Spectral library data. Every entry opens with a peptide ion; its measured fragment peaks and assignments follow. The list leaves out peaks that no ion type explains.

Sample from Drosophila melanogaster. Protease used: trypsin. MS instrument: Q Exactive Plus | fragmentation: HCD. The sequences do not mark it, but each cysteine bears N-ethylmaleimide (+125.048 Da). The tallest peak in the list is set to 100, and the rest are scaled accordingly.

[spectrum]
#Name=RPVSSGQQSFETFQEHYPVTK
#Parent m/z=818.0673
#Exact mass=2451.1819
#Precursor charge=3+
248.161 62 "y2"
277.119 14 "internal FE"
420.720 23 "b8^2"
440.263 13 "b4"
444.283 100 "y4"
455.231 30 "b9-H2O^2"
455.727 13 "b9-NH3^2"
464.236 30 "b9^2"
528.766 21 "b10-H2O^2"
574.792 16 "y9^2"
602.292 22 "b11^2"
607.344 35 "y5"
625.316 32 "y10^2"
643.811 20 "b12-H2O^2"
652.818 21 "b12^2"
712.375 41 "b7"
744.407 30 "y6"
790.382 15 "b14^2"
812.064 44 "prec-H2O^3"
812.396 80 "prec-NH3^3"
840.434 36 "b8"
873.445 31 "y7"
923.430 50 "b16^2"
927.463 40 "b9"
984.481 14 "y8-NH3"
996.453 13 "b17-NH3^2"
1001.508 31 "y8"
1004.960 80 "b17^2"
1074.528 19 "b10"
1103.020 49 "b19^2"
1144.545 20 "b20-H2O^2"
1148.572 29 "y9"
1203.576 26 "b11"
1249.622 42 "y10"
1304.618 14 "b12"
1378.671 20 "y11"
1451.692 14 "b13"
1708.790 19 "b15"
Est. probability: 0.99

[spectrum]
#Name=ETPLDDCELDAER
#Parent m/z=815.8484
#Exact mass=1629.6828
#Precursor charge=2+
158.093 6 "y1-NH3"
175.119 8 "y1"
183.149 22 "internal PL-CO"
201.124 3 "internal LD-CO"
203.103 5 "a2"
211.144 13 "internal PL"
213.087 7 "b2-H2O"
229.118 3 "internal LD"
231.098 4 "b2"
304.161 2 "y2"
310.140 7 "b3-H2O"
326.171 16 "internal PLD"
375.199 11 "y3"
441.198 8 "internal PLDD"
490.227 8 "y4"
603.309 6 "y5"
691.800 4 "y11-H2O^2"
700.804 100 "y11^2"
732.353 5 "y6"
960.409 11 "y7"
1075.436 16 "y8"
1190.464 40 "y9"
1303.548 11 "y10"
1400.601 17 "y11"
Est. probability: 0.99

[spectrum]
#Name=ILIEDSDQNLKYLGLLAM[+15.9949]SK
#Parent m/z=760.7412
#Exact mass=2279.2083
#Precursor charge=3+
199.181 100 "a2"
200.140 10 "internal NL-CO"
215.139 17 "internal IE-CO"
227.176 82 "b2"
228.134 6 "internal NL"
234.145 7 "y2"
243.134 13 "internal IE"
340.259 8 "b3"
381.180 9 "y3"
452.218 12 "y4"
565.302 12 "y5"
671.411 9 "y7-CH4SO"
735.408 23 "y7"
739.413 5 "y13-NH3^2"
747.921 8 "y13^2"
816.953 7 "y15-CH4SO^2"
848.493 12 "y8"
848.952 16 "y15^2"
874.467 14 "y16-CH4SO^2"
906.464 32 "y16^2"
938.988 20 "y17-CH4SO^2"
961.981 14 "y17-H2O^2"
970.986 63 "y17^2"
995.529 35 "y18-CH4SO^2"
1011.556 18 "y9"
1018.523 5 "y18-H2O^2"
1027.528 93 "y18^2"
1052.073 6 "y19-CH4SO^2"
1084.070 13 "y19^2"
1139.650 10 "y10"
Est. probability: 0.99

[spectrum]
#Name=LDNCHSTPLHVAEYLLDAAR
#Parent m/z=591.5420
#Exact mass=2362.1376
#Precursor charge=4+
171.113 26 "internal VA"
175.119 29 "y1"
201.123 8 "a2"
229.119 8 "b2"
246.156 8 "y2"
273.158 12 "y5^2"
317.193 36 "y3"
432.220 100 "y4"
545.304 62 "y5"
622.282 25 "b10^2"
671.813 23 "b11^2"
707.331 13 "b12^2"
707.835 18 "b12^2 13C"
750.688 7 "y19^3"
771.854 85 "b13^2"
821.452 32 "y7"
853.385 46 "b14^2"
909.925 10 "b15^2"
1021.535 8 "y9"
1106.491 11 "b9"
Est. probability: 0.99

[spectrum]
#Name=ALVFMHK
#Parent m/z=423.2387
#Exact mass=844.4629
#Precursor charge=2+
72.082 50 "immonium V"
84.081 30 "immonium K-NH3"
86.097 100 "immonium L/I"
110.072 16 "immonium H"
120.081 16 "immonium F"
129.102 32 "y1-H2O"
130.087 5 "y1-NH3"
147.113 13 "y1"
157.134 39 "a2"
185.129 20 "b2"
266.161 4 "y2-H2O"
284.172 7 "y2"
331.179 5 "y5^2"
387.720 2 "y6^2"
415.213 2 "y3"
562.281 11 "y4"
661.349 14 "y5"
Est. probability: 0.99

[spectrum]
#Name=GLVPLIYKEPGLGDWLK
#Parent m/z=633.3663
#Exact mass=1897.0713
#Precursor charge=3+
136.076 12 "immonium Y"
143.118 49 "a2"
147.113 17 "y1"
159.092 17 "immonium W"
171.113 58 "b2"
183.149 62 "internal PL-CO"
185.165 5 "internal LV-CO"
197.129 5 "internal VP"
199.181 9 "internal LI-CO"
211.144 78 "internal PL"
213.160 4 "internal LV"
227.175 7 "internal LI"
260.197 9 "y2"
270.181 20 "b3"
292.166 16 "internal YK"
310.213 4 "internal LVP"
324.228 32 "internal PLI"
405.250 5 "internal IYK"
421.208 8 "internal YKE"
440.213 7 "internal PGLGD"
443.245 28 "y8^2"
446.276 16 "y3"
487.292 10 "internal PLIY"
534.293 12 "internal IYKE"
543.640 65 "y14^3"
571.815 13 "y10^2"
615.389 9 "internal PLIYK"
618.325 20 "y5"
653.347 25 "y11^2"
709.888 46 "y12^2"
731.409 7 "y6"
744.429 16 "internal PLIYKE"
766.430 28 "y13^2"
788.430 15 "y7"
814.956 100 "y14^2"
864.490 9 "y15^2"
885.483 90 "y8"
996.514 15 "y9-H2O"
1142.621 22 "y10"
1305.684 29 "y11"
1418.771 6 "y12"
Est. probability: 0.99